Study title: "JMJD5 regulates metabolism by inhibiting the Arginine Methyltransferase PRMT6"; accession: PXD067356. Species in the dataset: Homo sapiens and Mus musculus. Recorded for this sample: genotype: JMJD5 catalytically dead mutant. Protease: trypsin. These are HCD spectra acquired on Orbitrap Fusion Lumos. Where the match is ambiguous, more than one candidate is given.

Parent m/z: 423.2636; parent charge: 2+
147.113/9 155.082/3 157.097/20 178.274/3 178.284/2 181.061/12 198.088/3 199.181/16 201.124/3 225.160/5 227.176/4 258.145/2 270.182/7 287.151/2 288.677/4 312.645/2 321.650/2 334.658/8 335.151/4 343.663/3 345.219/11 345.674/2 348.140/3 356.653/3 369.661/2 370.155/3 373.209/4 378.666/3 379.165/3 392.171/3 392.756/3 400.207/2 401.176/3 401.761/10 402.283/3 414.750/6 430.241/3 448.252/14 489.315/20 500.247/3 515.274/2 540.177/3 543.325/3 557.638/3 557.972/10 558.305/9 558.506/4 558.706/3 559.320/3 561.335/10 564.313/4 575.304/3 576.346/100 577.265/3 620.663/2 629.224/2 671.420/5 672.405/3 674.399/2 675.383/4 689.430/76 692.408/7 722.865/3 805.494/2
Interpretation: [Carbamyl]-ILSSVRK
Estimated confidence: likely
Peak identities: 576.346 (y5), 689.430 (y6), 157.097 (b1), 489.315 (y4), 345.219 (y6++), 147.113 (y1), 270.182 (b2), 414.750 (parent-NH3++), 671.420 (y6-H2O), 288.677 (y5++), 201.124 (LS internal), 402.283 (y3), 559.320 (y5-NH3), 430.241 (SSVR internal), 672.405 (y6-NH3)